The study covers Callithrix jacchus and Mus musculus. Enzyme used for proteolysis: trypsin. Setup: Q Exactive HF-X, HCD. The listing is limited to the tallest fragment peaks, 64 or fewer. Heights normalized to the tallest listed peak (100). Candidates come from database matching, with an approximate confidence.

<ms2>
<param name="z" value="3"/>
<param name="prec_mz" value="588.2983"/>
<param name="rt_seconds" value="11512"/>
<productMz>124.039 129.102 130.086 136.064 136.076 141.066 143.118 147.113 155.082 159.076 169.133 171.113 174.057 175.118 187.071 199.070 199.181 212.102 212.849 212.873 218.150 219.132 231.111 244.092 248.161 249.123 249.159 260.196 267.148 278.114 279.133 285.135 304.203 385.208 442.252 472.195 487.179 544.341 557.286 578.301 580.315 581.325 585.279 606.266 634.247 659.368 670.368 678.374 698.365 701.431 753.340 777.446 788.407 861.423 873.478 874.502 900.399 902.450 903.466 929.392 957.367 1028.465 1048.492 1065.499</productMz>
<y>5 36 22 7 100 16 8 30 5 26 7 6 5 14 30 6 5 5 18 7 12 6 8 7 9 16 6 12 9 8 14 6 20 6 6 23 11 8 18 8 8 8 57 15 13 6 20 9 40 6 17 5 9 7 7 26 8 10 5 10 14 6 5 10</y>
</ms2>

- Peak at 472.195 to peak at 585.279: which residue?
  That is a gap of 113.084, so it matches leucine or isoleucine (L/I) (residue mass 113.084).

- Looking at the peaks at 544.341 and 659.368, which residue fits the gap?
  Gap 115.027: aspartate (D), residue mass 115.027.

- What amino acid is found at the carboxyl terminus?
  Lysine, symbol K.

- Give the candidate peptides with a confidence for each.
  1) RGPC(+58.01)IIYNEDNGIIK (confidence 99%)

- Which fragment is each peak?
  y1 +K at 147.113, y2 +I at 260.196, y5 +NGI at 544.341, y6 +D at 659.368, y7 +E at 788.407, y8 +N at 902.450, b4 at 472.195, b5 +I at 585.279, b6 +I at 698.365, b7 +Y at 861.423, y1-H2O at 129.102, y1-NH3 at 130.086, y9-NH3 at 1048.492, a5 at 557.286, a6 at 670.368, Y immonium at 136.076